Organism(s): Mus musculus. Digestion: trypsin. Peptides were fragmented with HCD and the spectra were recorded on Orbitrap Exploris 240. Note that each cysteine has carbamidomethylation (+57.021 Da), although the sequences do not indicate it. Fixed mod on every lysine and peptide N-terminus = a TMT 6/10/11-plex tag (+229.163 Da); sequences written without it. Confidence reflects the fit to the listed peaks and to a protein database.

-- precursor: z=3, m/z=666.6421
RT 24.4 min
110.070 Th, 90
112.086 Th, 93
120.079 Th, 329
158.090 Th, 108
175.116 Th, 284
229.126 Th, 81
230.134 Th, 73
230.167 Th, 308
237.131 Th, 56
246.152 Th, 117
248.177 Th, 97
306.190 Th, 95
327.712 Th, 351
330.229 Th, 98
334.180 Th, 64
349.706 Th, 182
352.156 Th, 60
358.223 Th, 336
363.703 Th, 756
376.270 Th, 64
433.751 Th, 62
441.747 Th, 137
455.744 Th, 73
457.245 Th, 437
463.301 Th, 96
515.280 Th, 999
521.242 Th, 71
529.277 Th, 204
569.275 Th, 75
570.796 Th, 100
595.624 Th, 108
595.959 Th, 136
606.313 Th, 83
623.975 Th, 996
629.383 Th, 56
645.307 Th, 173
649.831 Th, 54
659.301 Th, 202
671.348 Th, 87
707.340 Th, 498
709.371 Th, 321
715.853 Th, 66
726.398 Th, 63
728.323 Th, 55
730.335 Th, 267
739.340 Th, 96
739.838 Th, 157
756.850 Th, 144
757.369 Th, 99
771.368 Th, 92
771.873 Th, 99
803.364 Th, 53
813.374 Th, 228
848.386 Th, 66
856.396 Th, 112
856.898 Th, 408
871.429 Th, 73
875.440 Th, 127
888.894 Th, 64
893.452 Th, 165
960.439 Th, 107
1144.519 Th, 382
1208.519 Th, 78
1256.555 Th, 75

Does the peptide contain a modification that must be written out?
Yes, record oxidation on M8 and oxidation on M13.

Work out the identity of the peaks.
y1 +R	175.12
y2 +A	246.15
y4 +QM(ox)	521.24
b1 +Q	358.22
b3^2+ +PR	306.19
b4 +D	726.40
b4^2+	363.70
b6^2+ +PS	455.74
b7^2+ +F	529.28
b11^2+	739.34
b12^2+ +Q	803.36
y1-NH3	158.09
y2-NH3	229.13
y4-CH4SO	457.25
y6-CH4SO	659.30
y11-CH4SO	1208.52
b4-NH3	709.37
b6-NH3	893.45
b11-H2O^2+	730.34
a1	330.23
precursor-CH4SO^3+	645.31
imm R-NH3	112.09
imm F	120.08
tag ion	230.17
b11^2+ M+1	739.84

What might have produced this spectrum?
QPRDPSFM(ox)ASDQM(ox)AR
Confidence: 99%

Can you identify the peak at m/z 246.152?
m/z 246.152 is labelled y2, which refers to the last 2 residues (AR), charge 1+.